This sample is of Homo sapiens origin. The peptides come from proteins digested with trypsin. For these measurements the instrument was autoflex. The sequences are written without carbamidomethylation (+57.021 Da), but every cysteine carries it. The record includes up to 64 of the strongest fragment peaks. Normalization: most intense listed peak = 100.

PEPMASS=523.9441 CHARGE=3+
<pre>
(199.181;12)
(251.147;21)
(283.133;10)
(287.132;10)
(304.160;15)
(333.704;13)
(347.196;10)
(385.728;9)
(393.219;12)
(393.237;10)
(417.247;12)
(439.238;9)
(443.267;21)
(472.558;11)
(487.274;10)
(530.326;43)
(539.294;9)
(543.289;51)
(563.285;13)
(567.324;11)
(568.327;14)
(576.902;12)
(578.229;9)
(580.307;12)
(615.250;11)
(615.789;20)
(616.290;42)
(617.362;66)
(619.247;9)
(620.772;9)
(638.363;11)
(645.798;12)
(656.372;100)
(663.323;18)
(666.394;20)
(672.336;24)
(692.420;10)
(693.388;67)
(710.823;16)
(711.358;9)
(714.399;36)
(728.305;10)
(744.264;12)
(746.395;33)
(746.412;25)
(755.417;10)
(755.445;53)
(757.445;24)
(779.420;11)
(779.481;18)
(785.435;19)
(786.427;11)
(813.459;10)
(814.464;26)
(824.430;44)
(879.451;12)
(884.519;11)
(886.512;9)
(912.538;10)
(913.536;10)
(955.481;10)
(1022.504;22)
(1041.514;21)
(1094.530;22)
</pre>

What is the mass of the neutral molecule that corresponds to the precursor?
A neutral mass of 1568.810 Da follows from (m/z − 1.00728) × 3.

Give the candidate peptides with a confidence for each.
IILHN[Deamidated]TMESLLER
Assignment confidence: 0.95

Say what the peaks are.
693.388 -> b6 | 617.362 -> y5 | 824.430 -> b7 | 530.326 -> y4 | 746.412 -> y6 | 672.336 -> y11++ | 1022.504 -> b9-H2O | 615.789 -> y10++ | 663.323 -> y11-H2O++ | 304.160 -> y2 | 199.181 -> a2 | 417.247 -> y3 | 287.132 -> y2-NH3 | 347.196 -> b6++

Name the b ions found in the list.
b6 and b7.